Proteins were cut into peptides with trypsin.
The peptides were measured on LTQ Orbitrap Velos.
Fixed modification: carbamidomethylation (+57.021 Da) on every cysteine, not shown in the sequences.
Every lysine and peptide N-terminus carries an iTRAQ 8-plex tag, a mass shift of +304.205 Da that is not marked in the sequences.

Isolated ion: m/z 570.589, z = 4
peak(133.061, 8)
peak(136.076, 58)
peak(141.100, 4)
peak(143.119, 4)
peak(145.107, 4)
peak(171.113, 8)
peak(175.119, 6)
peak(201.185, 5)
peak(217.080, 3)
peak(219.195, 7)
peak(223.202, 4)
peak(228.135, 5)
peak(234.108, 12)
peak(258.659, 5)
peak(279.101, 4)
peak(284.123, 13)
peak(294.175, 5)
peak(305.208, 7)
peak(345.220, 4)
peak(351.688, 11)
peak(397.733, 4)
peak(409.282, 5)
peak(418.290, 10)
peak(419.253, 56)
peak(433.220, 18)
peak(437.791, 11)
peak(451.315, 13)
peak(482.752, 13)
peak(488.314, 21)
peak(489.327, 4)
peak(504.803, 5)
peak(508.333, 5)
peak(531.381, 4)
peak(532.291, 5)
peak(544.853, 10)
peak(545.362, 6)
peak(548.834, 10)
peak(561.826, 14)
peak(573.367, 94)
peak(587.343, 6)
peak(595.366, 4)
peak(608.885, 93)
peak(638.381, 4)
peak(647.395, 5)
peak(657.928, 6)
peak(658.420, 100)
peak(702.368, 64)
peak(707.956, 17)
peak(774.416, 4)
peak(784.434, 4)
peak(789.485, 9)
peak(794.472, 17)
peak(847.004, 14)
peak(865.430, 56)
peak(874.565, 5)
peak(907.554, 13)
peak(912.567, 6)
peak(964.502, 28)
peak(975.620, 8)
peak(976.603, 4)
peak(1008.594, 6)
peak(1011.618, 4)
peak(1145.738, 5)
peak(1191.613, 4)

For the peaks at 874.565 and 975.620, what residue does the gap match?
Gap of 101.055 observed, consistent with residue mass 101.048 for threonine (T).

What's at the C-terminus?
R = arginine.

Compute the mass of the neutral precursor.
Evaluating 4 × (m/z − 1.00728) gives 2278.327 Da.

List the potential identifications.
NPADYVVAGITGPLKR (99%)

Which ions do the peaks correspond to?
658.420  y10++
573.367  y8++
608.885  y9++
702.368  b4
136.076  immonium Y
865.430  b5
419.253  b1
964.502  b6
488.314  y6++
707.956  y11++
847.004  y13++
284.123  internal-PAD
437.791  y5++
544.853  y7++
789.485  y12++
975.620  y6
171.113  internal-VA
587.343  b3
175.119  y1
228.135  internal-VAG
874.565  y5
409.282  y4++
1145.738  y8
143.119  internal-VA-CO
1191.613  b9